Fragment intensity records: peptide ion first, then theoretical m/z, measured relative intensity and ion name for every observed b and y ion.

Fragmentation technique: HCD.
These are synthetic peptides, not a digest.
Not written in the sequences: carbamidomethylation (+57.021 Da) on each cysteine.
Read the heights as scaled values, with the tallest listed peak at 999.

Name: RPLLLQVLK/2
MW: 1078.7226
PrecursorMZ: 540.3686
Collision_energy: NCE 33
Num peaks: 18
147.113 586 y1
244.166 36 y4(2+)
254.161 21 b2
260.197 474 y2
297.210 135 b5(2+)
359.265 116 y3
361.240 363 b6(2+)
367.245 24 b3
410.774 100 b7(2+)
462.318 21 y8(2+)
467.316 20 b8(2+)
480.329 220 b4
487.324 29 y4
593.413 322 b5
721.472 979 b6
820.540 999 b7
923.629 123 y8
933.624 517 b8

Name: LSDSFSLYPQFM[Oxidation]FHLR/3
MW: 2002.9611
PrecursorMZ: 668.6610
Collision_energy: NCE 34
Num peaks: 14
175.119 682 y1
201.123 500 b2
288.203 153 y2
316.150 96 b3
425.262 398 y3
546.276 697 y8(2+)
572.330 180 y4
627.808 175 y9(2+)
684.350 245 y10(2+)
719.366 69 y5
866.434 234 y6
994.493 145 y7
1091.546 999 y8
1254.609 180 y9

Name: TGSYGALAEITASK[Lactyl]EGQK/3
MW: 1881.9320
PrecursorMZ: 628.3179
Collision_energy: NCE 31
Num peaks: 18
147.113 999 y1
159.076 315 b2
246.108 209 b3
332.193 235 y3
374.695 26 y6(2+)
410.214 217 y7(2+)
461.235 677 y4
517.280 392 y9(2+)
650.314 167 b7
661.352 319 y5
721.352 192 b8
748.384 717 y6
819.421 809 y7
819.423 809 y15(2+)
850.394 476 b9
920.468 598 y8
1033.552 378 y9
1162.595 107 y10

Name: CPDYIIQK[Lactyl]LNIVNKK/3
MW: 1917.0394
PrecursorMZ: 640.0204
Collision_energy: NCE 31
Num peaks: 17
147.113 920 y1
389.251 515 y3
414.769 242 y7(2+)
488.319 491 y4
514.827 172 y8(2+)
578.856 479 y9(2+)
601.403 450 y5
635.398 251 y10(2+)
691.940 286 y11(2+)
715.446 999 y6
773.472 347 y12(2+)
828.530 800 y7
830.985 30 y13(2+)
879.512 208 y14(2+)
1028.646 459 y8
1090.524 37 b8
1156.705 249 y9

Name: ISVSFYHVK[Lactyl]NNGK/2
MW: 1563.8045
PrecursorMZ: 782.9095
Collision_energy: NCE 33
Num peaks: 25
147.113 418 y1
201.123 710 b2
204.134 262 y2
300.192 74 b3
318.177 232 y3
387.224 104 b4
432.220 382 y4
434.735 290 y7(2+)
516.267 95 y8(2+)
589.801 182 y9(2+)
632.336 859 y5
633.317 685 y10(2+)
682.852 244 y11(2+)
726.367 355 y12(2+)
731.405 562 y6
834.414 377 b7
868.464 999 y7
933.483 241 b8
1031.527 622 y8
1133.599 166 b9
1178.595 328 y9
1265.627 686 y10
1364.696 99 y11
1418.706 73 b12
1451.728 73 y12

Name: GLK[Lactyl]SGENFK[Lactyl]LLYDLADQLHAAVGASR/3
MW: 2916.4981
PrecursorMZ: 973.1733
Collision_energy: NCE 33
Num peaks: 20
171.113 383 b2
175.119 632 y1
262.151 214 y2
371.229 906 b3
390.210 867 y4
489.278 312 y5
505.281 248 y10(2+)
560.315 547 y6
631.352 545 y7
712.368 138 y14(2+)
768.411 999 y8
850.442 204 y16(2+)
881.495 380 y9
1009.554 400 y10
1124.581 574 y11
1195.618 454 y12
1308.702 316 y13
1423.729 300 y14
1586.792 289 y15
1699.876 154 y16

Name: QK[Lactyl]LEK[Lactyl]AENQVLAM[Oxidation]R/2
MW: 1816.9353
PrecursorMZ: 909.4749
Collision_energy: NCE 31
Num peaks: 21
175.119 666 y1
322.154 227 y2
329.182 999 b2
393.191 495 y3
442.266 461 b3
506.276 436 y4
543.277 62 b8(2+)
571.309 540 b4
605.344 261 y5
624.324 57 y10(2+)
733.403 316 y6
771.425 17 b5
847.445 346 y7
971.504 47 b7
976.488 449 y8
1047.525 306 y9
1247.641 144 y10
1312.674 76 b10
1376.684 100 y11
1425.758 140 b11
1489.768 161 y12